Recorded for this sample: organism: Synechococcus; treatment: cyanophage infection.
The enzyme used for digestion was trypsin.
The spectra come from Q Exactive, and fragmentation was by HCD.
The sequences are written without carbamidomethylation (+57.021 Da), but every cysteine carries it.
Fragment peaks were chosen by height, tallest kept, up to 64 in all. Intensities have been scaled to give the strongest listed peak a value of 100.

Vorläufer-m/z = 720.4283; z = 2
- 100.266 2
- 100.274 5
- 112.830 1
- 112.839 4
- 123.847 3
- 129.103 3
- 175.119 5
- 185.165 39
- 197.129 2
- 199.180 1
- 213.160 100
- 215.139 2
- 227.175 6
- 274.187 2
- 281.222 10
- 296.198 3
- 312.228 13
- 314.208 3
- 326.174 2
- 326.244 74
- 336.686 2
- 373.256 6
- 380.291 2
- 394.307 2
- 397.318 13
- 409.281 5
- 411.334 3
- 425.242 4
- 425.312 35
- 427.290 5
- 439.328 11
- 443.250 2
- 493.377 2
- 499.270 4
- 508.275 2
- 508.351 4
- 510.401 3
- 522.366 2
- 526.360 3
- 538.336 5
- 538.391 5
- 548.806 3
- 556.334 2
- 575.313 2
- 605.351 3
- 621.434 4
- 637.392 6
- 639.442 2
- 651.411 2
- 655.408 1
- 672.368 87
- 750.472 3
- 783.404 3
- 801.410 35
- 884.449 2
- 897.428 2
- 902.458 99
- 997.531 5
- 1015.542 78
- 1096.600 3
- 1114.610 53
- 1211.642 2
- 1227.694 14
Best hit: VLIVLTEPSDVVR (99%)
Chemical formula: C65H114N16O20; Calculated monoisotopic mass: 1438.8395 Da; Matched intensity: 89%
Identified fragments: y1 175.119, a2 185.165, int LT-H2O 197.129, int LI-CO 199.180, b2 213.160, int LT 215.139, int LI 227.175, y2 274.187, int VLT-H2O 296.198, int VLT 314.208, b3 326.244, y6^2 336.686, y3 373.256, a4 397.318, b4 425.312, int IVLT 427.290, int LIVL 439.328, int VLTE 443.250, y9-H2O^2 499.270, y9^2 508.275, a5 510.401, b5 538.391, y10-H2O^2 548.806, y5 575.313, y11-H2O^2 605.351, b6-H2O 621.434, b6 639.442, y6 672.368, b7-H2O 750.472, y7-H2O 783.404, y7 801.410, y8-H2O 884.449, y8 902.458, y9-H2O 997.531, y9 1015.542, y10-H2O 1096.600, y10 1114.610, y11 1227.694